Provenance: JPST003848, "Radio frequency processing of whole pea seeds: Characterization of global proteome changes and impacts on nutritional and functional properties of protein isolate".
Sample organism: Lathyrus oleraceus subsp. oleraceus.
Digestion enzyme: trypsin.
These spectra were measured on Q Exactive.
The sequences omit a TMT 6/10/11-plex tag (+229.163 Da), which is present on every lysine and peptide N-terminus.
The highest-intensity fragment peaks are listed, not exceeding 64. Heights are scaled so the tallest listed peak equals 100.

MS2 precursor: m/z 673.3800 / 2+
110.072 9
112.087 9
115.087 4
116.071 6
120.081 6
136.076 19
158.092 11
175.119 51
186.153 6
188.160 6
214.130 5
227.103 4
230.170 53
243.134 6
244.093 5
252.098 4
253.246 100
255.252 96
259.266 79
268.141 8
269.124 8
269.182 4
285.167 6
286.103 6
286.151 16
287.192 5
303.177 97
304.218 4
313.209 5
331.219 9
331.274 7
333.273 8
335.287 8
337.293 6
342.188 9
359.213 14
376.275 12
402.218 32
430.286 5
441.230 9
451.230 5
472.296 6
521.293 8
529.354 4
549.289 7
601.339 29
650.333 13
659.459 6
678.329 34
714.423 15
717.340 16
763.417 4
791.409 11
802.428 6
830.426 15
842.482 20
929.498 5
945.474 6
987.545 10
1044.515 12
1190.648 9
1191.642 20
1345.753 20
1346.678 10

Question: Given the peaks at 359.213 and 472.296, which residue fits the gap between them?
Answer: The interval measures 113.083 and matches leucine or isoleucine (L/I), residue mass 113.084.

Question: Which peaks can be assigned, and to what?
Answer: y1 at 175.119, y8 at 987.545, b1 at 359.213, b2 at 472.296, b3 at 601.339, b4 at 714.423, b5 at 842.482, y1-17 at 158.092, y2-18 at 286.151, a1 at 331.219, parent at 1345.753, imm(R-17) at 112.087, tag ion at 230.170

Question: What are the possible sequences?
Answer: EIELQVTER
Confidence in the match: very strong, 99%